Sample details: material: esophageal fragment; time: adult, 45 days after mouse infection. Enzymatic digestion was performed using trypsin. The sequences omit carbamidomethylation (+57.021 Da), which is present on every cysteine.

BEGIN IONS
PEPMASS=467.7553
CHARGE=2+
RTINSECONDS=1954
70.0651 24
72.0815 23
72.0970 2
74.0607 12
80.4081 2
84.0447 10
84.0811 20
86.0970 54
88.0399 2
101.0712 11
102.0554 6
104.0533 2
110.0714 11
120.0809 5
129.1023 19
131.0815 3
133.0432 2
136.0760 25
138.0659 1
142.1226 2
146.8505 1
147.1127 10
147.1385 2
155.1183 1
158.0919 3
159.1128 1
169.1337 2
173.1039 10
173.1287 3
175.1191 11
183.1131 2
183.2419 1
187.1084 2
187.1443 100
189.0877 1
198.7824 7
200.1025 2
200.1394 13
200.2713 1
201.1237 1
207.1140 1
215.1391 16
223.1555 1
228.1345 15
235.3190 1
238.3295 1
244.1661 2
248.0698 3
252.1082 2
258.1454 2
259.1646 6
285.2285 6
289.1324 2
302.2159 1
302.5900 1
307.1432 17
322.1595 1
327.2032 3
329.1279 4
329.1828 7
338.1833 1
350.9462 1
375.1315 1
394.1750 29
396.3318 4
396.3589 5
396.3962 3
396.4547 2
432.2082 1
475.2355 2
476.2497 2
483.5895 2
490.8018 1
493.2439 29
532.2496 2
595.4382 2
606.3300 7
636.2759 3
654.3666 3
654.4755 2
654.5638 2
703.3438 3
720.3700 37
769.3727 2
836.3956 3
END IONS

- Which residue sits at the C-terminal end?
  Lysine, symbol K.

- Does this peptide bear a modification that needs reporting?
  None to report.

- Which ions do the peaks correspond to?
  147.11 -> y1+ +K; 307.14 -> y2+ +C; 394.18 -> y3+ +S; 493.24 -> y4+ +V; 606.33 -> y5+ +I; 720.37 -> y6+ +N; 215.14 -> b2+ +TL; 329.18 -> b3+ +N; 129.10 -> y1-H2O+; 289.13 -> y2-H2O+; 475.24 -> y4-H2O+; 703.34 -> y6-NH3+; 74.06 -> a1+; 187.14 -> a2+; 159.11 -> internal VS-CO; 187.11 -> internal VS; 200.14 -> internal LN-CO; 228.13 -> internal LN; 248.07 -> internal SC; 327.20 -> internal NIV; 72.08 -> Imm-V; 84.08 -> Imm-K-NH3; 86.10 -> Imm-L/I; 133.04 -> Imm-C(cam)

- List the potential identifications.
  TLNIVSCK [99%]

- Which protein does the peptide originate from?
  UMP/CMP kinase (A0A5K4F8D5), residues 191 to 198.